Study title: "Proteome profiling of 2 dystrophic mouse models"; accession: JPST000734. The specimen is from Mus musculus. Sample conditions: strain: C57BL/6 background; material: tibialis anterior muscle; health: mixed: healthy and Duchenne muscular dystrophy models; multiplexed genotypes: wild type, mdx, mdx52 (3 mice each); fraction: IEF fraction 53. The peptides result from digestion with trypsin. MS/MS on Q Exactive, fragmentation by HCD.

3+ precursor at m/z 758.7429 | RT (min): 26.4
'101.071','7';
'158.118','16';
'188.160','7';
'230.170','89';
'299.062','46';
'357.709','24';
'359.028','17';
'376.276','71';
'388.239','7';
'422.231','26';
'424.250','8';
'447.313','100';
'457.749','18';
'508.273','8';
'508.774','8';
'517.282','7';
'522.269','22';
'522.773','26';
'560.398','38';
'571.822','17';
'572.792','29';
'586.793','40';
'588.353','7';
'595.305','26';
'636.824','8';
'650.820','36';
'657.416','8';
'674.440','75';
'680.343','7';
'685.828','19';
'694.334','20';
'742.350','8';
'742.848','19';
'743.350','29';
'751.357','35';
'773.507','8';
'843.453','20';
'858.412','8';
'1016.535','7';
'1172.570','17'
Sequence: (+229.16)-RQAEEAEEQSNVNLAK(+229.16) (99%)
Modified residues: a TMT 6/10/11-plex tag on the N-terminus and a TMT 6/10/11-plex tag on K16
Molecular formula: C89[13C]8H162N26[15N]2O34
Intensity explained: 77%
Bond coverage: 12 of 15
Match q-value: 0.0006
Fragment ions:
'101.071','7' <Q immonium>;
'158.118','16' <?>;
'188.160','7' <?>;
'230.170','89' <tag ion>;
'299.062','46' <?>;
'357.709','24' <b4^2>;
'359.028','17' <?>;
'376.276','71' <y1>;
'388.239','7' <?>;
'422.231','26' <b5^2>;
'424.250','8' <?>;
'447.313','100' <y2>;
'457.749','18' <b6^2>;
'508.273','8' <?>;
'508.774','8' <?>;
'517.282','7' <?>;
'522.269','22' <b7^2>;
'522.773','26' <b7^2 13C>;
'560.398','38' <y3>;
'571.822','17' <?>;
'572.792','29' <?>;
'586.793','40' <b8^2>;
'588.353','7' <?>;
'595.305','26' <?>;
'636.824','8' <?>;
'650.820','36' <b9^2>;
'657.416','8' <y4-17>;
'674.440','75' <y4>;
'680.343','7' <?>;
'685.828','19' <b10-17^2>;
'694.334','20' <b10^2>;
'742.350','8' <b11-18^2>;
'742.848','19' <b11-17^2>;
'743.350','29' <b11-17^2 13C>;
'751.357','35' <b11^2>;
'773.507','8' <y5>;
'843.453','20' <b5>;
'858.412','8' <?>;
'1016.535','7' <?>;
'1172.570','17' <b8>